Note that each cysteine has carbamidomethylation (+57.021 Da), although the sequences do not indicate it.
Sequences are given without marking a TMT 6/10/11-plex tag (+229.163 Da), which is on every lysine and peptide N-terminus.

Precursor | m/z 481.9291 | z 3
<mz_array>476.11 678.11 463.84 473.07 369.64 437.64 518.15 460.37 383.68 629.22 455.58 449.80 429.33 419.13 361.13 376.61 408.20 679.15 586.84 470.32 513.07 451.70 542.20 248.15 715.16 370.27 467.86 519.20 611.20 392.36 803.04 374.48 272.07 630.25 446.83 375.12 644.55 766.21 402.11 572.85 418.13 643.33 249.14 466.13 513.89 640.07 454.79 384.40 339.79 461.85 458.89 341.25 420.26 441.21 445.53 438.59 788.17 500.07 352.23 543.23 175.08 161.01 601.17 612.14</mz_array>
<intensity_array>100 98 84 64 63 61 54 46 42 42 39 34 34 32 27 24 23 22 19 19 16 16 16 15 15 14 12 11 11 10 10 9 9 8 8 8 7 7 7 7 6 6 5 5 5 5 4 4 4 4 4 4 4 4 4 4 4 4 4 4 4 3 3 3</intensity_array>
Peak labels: y(1) (175.08) | y(2) (272.07) | y(3) (419.13) | y(4) (518.15) | y(5) (678.11) | y(6) 2+ (408.20) | y(7) 2+ (451.70) | b(3) (542.20) | b(4) (629.22) | b(5) 2+ (383.68) | b(6) 2+ (463.84) | b(7) 2+ (513.07) | b(8) 2+ (586.84) | y(3)-NH3 (402.11) | b(4)-H2O (611.20) | b(5)-NH3 2+ or b(5)-H2O 2+ (375.12) | p-H2O 3+ (476.11) | y(3) iso1 (420.26) | y(4) iso1 (519.20) | b(3) iso1 (543.23) | b(4) iso1 (630.25) | y(5) iso1 (679.15)
Match: VVNSHCVFPR (prob. 99%)
Monoisotopic mass: 1442.7655 Da
Bonds covered: 7 of 9
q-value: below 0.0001
Source protein: Ras/Rap GTPase-activating protein SynGAP (Syngap1, F6SEU4)
Order not fixed by the main ion series: V1-N3

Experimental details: The sample originates from Mus musculus. The proteins were cleaved with trypsin. Fragmentation = CID. Expect fragment mass errors of up to 0.5 m/z.